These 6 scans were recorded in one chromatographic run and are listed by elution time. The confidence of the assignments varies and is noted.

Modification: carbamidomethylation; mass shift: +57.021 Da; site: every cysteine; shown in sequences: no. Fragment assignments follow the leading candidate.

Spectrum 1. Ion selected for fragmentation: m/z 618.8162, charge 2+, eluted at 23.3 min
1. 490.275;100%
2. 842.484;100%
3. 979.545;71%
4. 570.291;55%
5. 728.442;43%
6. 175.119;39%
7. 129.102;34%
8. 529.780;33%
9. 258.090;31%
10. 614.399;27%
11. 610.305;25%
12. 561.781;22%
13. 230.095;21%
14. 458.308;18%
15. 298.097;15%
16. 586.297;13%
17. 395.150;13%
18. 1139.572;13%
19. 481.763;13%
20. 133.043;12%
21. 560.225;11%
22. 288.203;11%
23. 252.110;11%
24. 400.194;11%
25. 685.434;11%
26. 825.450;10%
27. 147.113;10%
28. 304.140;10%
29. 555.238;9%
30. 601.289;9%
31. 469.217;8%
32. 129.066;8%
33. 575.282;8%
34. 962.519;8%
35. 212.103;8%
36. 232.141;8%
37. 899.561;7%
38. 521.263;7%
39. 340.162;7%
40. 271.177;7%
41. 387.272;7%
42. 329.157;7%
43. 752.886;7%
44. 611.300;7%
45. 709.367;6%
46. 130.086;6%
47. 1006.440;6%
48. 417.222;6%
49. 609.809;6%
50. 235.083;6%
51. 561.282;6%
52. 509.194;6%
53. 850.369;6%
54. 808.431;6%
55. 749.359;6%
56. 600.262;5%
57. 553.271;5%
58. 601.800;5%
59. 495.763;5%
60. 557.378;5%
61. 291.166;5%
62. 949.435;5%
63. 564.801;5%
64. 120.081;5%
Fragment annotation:
- y1, 175.119
- y2, 288.203
- y3, 387.272
- y4, 458.308
- y5, 557.378
- y6, 614.399
- y7, 728.442
- y8, 842.484
- y9, 979.545
- y9 2+, 490.275
- y10, 1139.572
- y10 2+, 570.291
- b2, 258.090
- b3, 395.150
- b4, 509.194
- b8, 850.369
- b9, 949.435
- y2-NH3, 271.177
- y9-NH3, 962.519
- y9-NH3 2+, 481.763
- y10-NH3 2+, 561.781
- a2, 230.095
- precursor-H2O 2+, 609.809
- precursor-NH3 2+, 610.305
- internal HN, 252.110
- internal CH, 298.097
- Imm-C(cam), 133.043
Best hit: PCHNNGVAVLR, 99%
Elemental formula: C51H85N19O15S
Precursor error: -1.2 ppm
Observed mass: 1235.618 Da

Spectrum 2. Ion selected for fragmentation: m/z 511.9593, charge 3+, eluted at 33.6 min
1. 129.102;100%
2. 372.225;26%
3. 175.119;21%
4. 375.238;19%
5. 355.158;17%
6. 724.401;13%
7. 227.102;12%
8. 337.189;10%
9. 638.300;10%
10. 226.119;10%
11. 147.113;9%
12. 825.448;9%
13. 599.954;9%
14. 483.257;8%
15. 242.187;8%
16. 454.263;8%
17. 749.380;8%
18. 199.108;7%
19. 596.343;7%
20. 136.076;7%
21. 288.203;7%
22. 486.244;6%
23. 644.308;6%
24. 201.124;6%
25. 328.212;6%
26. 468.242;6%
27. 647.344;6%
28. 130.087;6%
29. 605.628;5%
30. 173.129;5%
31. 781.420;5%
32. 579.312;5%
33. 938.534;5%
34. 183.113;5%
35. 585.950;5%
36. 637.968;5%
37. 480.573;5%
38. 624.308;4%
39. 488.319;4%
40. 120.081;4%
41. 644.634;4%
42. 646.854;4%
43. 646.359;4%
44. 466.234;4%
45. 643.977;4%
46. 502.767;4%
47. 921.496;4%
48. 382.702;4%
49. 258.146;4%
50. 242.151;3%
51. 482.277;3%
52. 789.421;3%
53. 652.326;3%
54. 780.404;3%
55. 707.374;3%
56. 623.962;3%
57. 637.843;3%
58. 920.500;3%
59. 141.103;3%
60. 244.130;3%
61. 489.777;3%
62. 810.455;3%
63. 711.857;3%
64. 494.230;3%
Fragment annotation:
- y1, 147.113
- y3, 372.225
- y6, 724.401
- y7, 825.448
- y8, 938.534
- y11 2+, 646.854
- b2, 242.187
- b5, 596.343
- y1-H2O, 129.102
- y1-NH3, 130.087
- y2-NH3, 258.146
- y4-H2O, 482.277
- y4-NH3, 483.257
- y6-NH3, 707.374
- y11-H2O 2+, 637.843
- b5-NH3, 579.312
Best hit: LKPEQITQ[-17.0265]IQPQK, 45%; alternatively LKPEQITQIQ[-17.0265]PQK, 30%; alternatively another sequence or form, 25%
Too few site-determining ions to place the modification firmly.
Observed mass: 1532.856 Da

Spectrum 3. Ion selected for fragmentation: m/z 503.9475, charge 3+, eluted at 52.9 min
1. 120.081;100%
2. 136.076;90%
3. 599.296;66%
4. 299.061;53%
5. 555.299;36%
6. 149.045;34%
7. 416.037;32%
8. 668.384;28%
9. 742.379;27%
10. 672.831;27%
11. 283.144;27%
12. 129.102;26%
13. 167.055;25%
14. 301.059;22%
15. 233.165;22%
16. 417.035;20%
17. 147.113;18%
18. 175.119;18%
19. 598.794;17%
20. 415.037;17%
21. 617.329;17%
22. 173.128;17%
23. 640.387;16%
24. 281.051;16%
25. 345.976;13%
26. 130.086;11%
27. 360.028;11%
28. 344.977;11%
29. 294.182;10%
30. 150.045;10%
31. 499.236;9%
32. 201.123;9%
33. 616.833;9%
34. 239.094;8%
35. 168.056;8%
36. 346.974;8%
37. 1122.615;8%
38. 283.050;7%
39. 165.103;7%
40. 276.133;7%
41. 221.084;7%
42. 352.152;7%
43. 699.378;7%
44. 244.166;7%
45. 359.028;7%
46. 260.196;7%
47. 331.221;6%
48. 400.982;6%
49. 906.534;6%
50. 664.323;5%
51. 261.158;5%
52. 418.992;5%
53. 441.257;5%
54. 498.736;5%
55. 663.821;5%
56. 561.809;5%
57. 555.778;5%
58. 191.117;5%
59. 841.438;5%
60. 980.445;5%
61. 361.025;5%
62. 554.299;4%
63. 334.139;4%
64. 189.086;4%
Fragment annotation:
- y1, 147.113
- y2, 260.196
- y4, 554.299
- y6, 742.379
- b4, 441.257
- b5, 555.299
- b6, 668.384
- y1-H2O, 129.102
- y1-NH3, 130.086
- a6, 640.387
- internal TSY-H2O, 334.139
- internal TSY, 352.152
- Imm-Y, 136.076
Best hit: RQGVNLVTSYMLK picked at isotope +1, 99%
Elemental formula: C66H113N19O19S
Observed mass: 1508.821 Da (M+1 peak)

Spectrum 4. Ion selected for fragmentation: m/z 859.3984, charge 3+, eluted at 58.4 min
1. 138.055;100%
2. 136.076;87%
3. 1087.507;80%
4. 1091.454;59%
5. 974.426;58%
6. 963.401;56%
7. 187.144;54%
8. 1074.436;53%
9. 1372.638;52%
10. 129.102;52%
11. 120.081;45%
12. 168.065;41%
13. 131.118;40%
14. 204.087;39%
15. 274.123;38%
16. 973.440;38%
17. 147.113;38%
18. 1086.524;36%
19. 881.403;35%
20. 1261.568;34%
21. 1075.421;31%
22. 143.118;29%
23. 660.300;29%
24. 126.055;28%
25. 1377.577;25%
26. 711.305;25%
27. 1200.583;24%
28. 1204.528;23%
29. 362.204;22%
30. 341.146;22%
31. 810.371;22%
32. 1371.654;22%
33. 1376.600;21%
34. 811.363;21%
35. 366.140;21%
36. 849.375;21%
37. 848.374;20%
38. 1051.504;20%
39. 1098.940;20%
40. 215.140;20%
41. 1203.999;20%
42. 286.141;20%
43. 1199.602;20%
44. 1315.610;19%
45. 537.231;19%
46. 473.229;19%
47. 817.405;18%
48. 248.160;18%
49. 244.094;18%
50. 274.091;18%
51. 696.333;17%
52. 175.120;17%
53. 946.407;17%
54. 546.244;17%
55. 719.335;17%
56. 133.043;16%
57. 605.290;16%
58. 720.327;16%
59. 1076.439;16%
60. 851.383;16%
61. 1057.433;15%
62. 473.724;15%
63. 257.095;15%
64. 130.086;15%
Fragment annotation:
- y1, 147.113
- y2, 248.160
- y3, 362.204
- y5, 605.290
- y6, 719.335
- y7, 848.374
- y8, 963.401
- y9, 1091.454
- y11, 1261.568
- y12, 1376.600
- b2, 215.140
- b6, 696.333
- b7, 811.363
- b8, 974.426
- b9, 1087.507
- b10, 1200.583
- b11, 1315.610
- b12, 1372.638
- y1-H2O, 129.102
- y1-NH3, 130.086
- y4-H2O, 473.229
- y9-NH3, 1074.436
- y9-H2O 2+, 537.231
- a2, 187.144
- internal QN[+0.9840], 244.094
- internal IDG, 286.141
- Imm-Y, 136.076
- y7 M+1, 849.375
Best hit: TLTDHQN[+0.9840]YLIDGIQDENNENTK, 75%; alternatively TLTDHQNYLIDGIQDENNENTK picked at isotope +1, 5%; alternatively another sequence or form, 20%
The 1 Da shift has two readings: isotope or deamidation.
Organism: Dicentrarchus labrax
Observed mass: 2575.173 Da

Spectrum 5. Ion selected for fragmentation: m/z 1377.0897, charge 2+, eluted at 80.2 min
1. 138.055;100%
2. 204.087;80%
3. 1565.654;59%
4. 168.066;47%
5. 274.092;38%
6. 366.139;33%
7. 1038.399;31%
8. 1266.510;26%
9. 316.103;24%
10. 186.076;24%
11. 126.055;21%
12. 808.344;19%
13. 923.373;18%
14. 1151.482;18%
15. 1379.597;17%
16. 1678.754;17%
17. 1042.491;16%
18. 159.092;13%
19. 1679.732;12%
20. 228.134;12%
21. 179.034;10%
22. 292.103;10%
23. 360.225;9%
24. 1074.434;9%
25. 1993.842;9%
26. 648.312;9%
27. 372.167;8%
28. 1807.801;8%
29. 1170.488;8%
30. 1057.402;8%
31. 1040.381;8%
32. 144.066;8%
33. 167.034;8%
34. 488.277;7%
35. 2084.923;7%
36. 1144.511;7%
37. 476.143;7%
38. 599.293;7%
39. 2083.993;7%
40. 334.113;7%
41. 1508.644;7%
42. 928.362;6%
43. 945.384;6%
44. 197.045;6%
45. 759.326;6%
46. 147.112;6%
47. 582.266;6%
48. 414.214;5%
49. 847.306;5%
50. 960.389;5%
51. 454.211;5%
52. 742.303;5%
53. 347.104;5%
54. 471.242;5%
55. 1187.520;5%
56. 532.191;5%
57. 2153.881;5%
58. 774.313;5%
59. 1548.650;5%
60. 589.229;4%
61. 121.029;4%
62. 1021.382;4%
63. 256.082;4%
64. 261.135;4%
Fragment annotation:
- y1, 147.112
- y3, 360.225
- y4, 488.277
- y5, 648.312
- y6, 808.344
- y7, 923.373
- y8, 1038.399
- y9, 1151.482
- y10, 1266.510
- y11, 1379.597
- y12, 1508.644
- y13, 1565.654
- y14, 1678.754
- y15, 1807.801
- y17, 1993.842
- y18, 2153.881
- b2, 228.134
- b3, 414.214
- b4, 471.242
- b5, 599.293
- b6, 759.326
- b8, 945.384
- b9, 1074.434
- b10, 1187.520
- y8-NH3, 1021.382
- y13-NH3, 1548.650
- y16-NH3 2+, 960.389
- b4-NH3, 454.211
- b5-NH3, 582.266
- b6-NH3, 742.303
- b8-NH3, 928.362
- b9-NH3, 1057.402
- b10-NH3, 1170.488
- internal CGE, 347.104
- internal WGQ, 372.167
- internal CGEE, 476.143
- Imm-W, 159.092
Best hit: LNWGQCGEEIGELDIDDCCQNVK picked at isotope +1, 99%
Elemental formula: C112H174N32O43S3
Observed mass: 2752.165 Da (M+1 peak)

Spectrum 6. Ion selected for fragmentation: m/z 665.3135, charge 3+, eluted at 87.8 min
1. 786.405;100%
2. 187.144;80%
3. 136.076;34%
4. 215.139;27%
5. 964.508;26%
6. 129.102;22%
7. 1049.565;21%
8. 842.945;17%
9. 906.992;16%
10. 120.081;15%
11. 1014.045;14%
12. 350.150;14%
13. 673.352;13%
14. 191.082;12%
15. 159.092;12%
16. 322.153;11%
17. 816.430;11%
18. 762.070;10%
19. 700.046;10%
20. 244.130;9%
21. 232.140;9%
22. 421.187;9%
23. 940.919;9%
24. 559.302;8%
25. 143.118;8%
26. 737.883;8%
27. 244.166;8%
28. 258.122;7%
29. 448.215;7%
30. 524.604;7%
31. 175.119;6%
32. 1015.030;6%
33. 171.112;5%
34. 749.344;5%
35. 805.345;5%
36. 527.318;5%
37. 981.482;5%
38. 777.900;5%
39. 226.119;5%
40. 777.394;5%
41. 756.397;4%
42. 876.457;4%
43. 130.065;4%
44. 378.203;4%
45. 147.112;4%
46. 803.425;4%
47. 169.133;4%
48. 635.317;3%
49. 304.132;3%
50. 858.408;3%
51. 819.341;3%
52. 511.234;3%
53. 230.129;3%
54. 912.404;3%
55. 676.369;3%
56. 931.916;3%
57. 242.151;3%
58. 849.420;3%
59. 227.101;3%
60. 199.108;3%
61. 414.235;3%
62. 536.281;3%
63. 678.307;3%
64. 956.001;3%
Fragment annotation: none made
Best hit: unknown
Observed mass: 1992.919 Da

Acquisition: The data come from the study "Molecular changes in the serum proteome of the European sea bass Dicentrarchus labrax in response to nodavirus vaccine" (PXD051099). Species: Dicentrarchus labrax. Recorded for this sample: material: blood serum. Cleavage enzyme: trypsin. Acquired on Orbitrap Exploris 480.